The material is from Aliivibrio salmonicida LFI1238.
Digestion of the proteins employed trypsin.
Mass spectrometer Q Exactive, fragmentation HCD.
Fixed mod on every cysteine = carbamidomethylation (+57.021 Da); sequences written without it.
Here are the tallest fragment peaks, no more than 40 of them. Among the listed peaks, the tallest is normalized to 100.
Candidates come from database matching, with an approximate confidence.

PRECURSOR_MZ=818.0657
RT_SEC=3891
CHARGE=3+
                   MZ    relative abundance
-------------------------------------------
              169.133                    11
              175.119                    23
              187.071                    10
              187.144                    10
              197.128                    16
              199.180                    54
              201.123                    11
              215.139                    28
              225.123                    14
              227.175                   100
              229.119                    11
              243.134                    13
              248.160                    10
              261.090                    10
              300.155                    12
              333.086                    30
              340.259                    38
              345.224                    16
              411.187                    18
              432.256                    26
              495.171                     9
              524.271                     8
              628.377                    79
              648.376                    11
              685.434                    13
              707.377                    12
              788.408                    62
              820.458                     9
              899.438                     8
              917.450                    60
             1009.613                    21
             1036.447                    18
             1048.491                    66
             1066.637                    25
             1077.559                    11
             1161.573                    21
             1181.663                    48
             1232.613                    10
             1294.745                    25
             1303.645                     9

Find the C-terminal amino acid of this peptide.
Arginine (R).

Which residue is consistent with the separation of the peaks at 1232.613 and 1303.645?
The spacing of 71.032 matches alanine (A), whose residue mass is 71.037.

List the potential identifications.
ELEGLSYEDIAAIMECPVGTVR
P(correct): 0.99

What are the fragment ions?
628.377 -> y6 | 1048.491 -> y9 | 788.408 -> y7 | 917.450 -> y8 | 215.139 -> a2 | 432.256 -> y4 | 175.119 -> y1 | 1161.573 -> y10 | 1036.447 -> b9 | 411.187 -> b4-H2O | 197.128 -> internal PV | 225.123 -> b2-H2O | 243.134 -> b2 | 300.155 -> internal LEG | 169.133 -> internal PV-CO | 201.123 -> internal LS | 229.119 -> internal DI | 187.071 -> internal EG | 1232.613 -> y11 | 261.090 -> internal ME | 495.171 -> internal SYED | 1303.645 -> y12 | 524.271 -> b5-H2O | 899.438 -> y8-H2O
Further peaks fit a co-eluting peptide: CGDIDPAIIFHLHDALGYSVEQINTMLTK (4+, m/z 818.66): 248.160 -> y2 | 333.086 -> b3 | 707.377 -> y6 | 820.458 -> y7 | 1077.559 -> y9